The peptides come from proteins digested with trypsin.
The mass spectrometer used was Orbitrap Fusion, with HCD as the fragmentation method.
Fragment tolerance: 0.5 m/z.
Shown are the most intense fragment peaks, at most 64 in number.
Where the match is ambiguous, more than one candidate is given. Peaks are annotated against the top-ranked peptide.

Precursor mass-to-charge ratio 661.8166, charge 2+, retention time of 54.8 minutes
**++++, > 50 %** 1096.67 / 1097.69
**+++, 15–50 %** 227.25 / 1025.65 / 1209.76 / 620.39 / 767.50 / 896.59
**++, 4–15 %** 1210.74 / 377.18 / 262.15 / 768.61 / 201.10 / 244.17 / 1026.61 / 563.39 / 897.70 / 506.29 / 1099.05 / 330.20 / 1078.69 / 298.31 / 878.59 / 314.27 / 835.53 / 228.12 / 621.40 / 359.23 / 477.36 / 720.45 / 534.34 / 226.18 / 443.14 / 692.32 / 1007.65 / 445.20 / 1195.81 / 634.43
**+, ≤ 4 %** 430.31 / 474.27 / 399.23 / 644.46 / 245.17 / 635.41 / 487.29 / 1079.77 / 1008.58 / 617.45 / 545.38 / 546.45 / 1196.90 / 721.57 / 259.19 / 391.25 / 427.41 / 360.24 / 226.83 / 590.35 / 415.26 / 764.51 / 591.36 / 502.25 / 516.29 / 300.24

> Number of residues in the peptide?
The peptide has 11 residues.

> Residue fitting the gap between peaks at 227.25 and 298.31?
Gap: 71.06 | Match: alanine (A) | Residue mass: 71.04

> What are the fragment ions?
227.25 = b2+, 244.17 = y2-H2O+, 262.15 = y2+, 298.31 = b3+, 359.23 = y3-H2O+, 377.18 = y3+, 427.41 = b4+, 545.38 = y4-H2O+, 563.39 = y4+, 620.39 = y5+, 621.40 = y5+ M+1, 767.50 = y6+, 768.61 = y6+ M+1, 878.59 = y7-H2O+, 896.59 = y7+, 897.70 = y7+ M+1, 1007.65 = y8-H2O+, 1025.65 = y8+, 1026.61 = y8+ M+1, 1078.69 = y9-H2O+, 1079.77 = y9-H2O+ M+1, 1096.67 = y9+, 1097.69 = y9+ M+1, 1209.76 = y10+, 1210.74 = y10+ M+1

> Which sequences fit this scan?
#1 ILAEEFGWDKD, high

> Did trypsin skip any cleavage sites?
Missed after K10; count 1.

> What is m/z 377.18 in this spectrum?
Assignment for m/z 377.18: y3+, i.e. the last 3 residues (DKD), charge 1+.